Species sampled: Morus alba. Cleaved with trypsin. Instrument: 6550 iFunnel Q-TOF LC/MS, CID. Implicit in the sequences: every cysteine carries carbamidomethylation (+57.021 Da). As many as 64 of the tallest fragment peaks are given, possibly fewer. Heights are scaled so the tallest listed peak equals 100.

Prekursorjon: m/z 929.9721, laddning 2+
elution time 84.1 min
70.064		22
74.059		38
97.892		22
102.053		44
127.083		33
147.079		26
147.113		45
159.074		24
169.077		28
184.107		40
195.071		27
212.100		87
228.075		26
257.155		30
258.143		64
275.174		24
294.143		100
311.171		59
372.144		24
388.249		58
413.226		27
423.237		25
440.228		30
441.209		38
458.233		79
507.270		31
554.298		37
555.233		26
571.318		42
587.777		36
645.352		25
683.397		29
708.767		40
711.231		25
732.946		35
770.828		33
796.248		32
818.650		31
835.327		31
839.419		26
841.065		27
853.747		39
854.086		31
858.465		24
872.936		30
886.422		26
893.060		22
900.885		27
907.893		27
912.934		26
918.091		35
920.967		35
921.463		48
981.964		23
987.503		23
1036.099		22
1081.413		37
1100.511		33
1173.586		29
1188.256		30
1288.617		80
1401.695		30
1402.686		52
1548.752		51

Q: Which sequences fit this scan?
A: NPVFLDWEVNEQLQK - very high, 99%

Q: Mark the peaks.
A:
mz,ion
294.14,b3-17
212.10,b2
1288.62,y10
458.23,b4
258.14,y2-17
311.17,b3
388.25,y3
1548.75,y12
921.46,precursor-17^2
147.11,y1
102.05,imm. E
571.32,b5
184.11,a2
441.21,b4-17
554.30,b5-17
920.97,precursor-18^2
1100.51,b9
1401.70,y11
440.23,b4-18
872.94,y14^2
1173.59,y9
195.07,b2-17
645.35,y5
275.17,y2
858.47,y7
987.50,y8
70.06,imm. P

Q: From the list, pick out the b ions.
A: b2, b3, b4, b5 and b9.

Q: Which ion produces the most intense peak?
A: m/z 294.143 is identified as b3-17, representing the first 3 residues (NPV), charge 1+ after loss of ammonia.

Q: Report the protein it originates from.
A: Complex III subunit II (a-MPP, Q948V5), residues 179 to 193.

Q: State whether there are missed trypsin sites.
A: The peptide contains none.